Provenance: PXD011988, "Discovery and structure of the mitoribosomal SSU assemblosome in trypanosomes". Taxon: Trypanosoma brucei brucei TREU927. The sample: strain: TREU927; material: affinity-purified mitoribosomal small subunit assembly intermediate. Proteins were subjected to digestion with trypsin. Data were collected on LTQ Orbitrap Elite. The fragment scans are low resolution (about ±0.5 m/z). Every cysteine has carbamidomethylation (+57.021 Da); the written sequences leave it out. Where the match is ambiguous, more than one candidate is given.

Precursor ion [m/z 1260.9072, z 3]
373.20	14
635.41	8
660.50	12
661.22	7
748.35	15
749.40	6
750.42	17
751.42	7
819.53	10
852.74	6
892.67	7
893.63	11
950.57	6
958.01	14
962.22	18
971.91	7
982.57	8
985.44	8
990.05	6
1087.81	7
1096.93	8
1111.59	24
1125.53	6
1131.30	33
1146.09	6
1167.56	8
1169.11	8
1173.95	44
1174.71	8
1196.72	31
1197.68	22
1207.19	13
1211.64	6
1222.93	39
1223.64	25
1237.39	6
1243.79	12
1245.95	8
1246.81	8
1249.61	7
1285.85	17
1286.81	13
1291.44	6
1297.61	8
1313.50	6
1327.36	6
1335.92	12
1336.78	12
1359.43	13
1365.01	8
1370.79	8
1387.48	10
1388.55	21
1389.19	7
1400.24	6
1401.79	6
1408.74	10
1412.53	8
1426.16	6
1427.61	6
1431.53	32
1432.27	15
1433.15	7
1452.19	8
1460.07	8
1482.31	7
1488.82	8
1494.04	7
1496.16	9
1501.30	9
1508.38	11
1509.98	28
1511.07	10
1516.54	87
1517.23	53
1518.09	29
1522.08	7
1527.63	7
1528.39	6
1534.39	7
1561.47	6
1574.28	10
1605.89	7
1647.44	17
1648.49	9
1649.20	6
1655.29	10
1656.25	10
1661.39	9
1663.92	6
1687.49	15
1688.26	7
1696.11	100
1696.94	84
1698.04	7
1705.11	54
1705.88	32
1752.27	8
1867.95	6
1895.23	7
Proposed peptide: DFKPFDGISGFPNVETDRFANSLDEYAPYDPEK (highly likely)
Modifications: none
Chemical formula: C172H242N40O57
Theoretical neutral mass: 3779.7268 Da
Matched intensity: 43%
Cleavages seen: 16 of 32
Protein's organism: Trypanosoma brucei
Order not shown by the fragments: P4-F5, G7-I8, N13-D17, R18-D24, P28-D30, P31-K33
Assignments: 373.20 [y3] | 635.41 [b5] | 748.35 [y6] | 749.40 [y6 isotope] | 750.42 [b6] | 751.42 [b6 isotope] | 819.53 [y7] | 958.01 [y16(2+)] | 982.57 [y8] | 1111.59 [y9] | 1173.95 [y31(3+)] | 1211.64 [b11] | 1222.93 [y32(3+)] | 1237.39 [y21(2+)] | 1285.85 [y22(2+)] | 1335.92 [b24(2+)] | 1359.43 [y23(2+)] | 1387.48 [y24(2+)] | 1400.24 [b25(2+)] | 1408.74 [y12-H2O] | 1431.53 [y25(2+)] | 1508.38 [b27-H2O(2+)] | 1516.54 [y27(2+)] | 1517.23 [b27(2+)] | 1647.44 [y29(2+) or b29(2+)] | 1696.11 [y30(2+)] | 1705.11 [b30(2+)]